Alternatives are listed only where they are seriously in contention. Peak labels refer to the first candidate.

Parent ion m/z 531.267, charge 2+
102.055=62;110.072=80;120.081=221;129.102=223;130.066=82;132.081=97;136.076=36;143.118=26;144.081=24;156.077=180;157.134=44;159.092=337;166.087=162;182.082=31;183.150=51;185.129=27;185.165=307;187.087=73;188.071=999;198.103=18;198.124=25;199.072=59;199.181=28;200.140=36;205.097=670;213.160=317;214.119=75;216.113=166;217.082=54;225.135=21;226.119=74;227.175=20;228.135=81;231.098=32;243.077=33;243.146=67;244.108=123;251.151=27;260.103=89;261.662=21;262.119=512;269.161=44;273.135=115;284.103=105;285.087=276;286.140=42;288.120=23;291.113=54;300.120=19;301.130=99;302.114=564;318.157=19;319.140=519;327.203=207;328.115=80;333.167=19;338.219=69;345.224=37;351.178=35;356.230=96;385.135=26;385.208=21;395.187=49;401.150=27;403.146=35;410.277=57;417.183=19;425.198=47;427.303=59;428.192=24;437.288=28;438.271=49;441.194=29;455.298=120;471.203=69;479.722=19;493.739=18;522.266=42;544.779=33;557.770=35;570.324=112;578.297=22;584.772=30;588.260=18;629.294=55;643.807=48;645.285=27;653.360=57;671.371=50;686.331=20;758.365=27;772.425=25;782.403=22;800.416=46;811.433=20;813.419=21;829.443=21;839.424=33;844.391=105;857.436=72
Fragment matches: 205.097 (y1), 262.119 (y2), 243.146 (b2), 356.230 (b3), 455.298 (b4), 570.324 (b5), 671.371 (b6), 800.416 (b7), 857.436 (b8), 187.087 (y1-H2O), 244.108 (y2-H2O), 225.135 (b2-H2O), 226.119 (b2-NH3), 338.219 (b3-H2O), 437.288 (b4-H2O), 438.271 (b4-NH3), 653.360 (b6-H2O), 782.403 (b7-H2O), 839.424 (b8-H2O), 427.303 (a4), 772.425 (a7), 829.443 (a8), 522.266 (parent-H2O 2+), 288.120 (int(TEG)), 327.203 (int(NLV)), 403.146 (int(DTEG)), 102.055 (immonium E), 159.092 (immonium W)
Matches:
- KNLVDTEGW, probability 99%
Chemical formula: C47H72N12O16
Monoisotopic mass: 1060.5189 Da
Cleavages seen: 7 of 8

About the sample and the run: Organism of origin: Caenorhabditis elegans. Recorded for this sample: strain: syp-4::ha(ie29); gfp::cosa-1(meIs8); genotype: HA-tagged SYP-4, GFP-tagged COSA-1; material: meiotic nuclei from germline; time: young adult (48 hours after L1); medium: peptone-enriched nematode growth medium with E. coli OP50; treatment: bait: anti-HA antibody (SYP-4::HA); extract: anti-HA immunoprecipitation, in-gel digestion. The digest was prepared with chymotrypsin.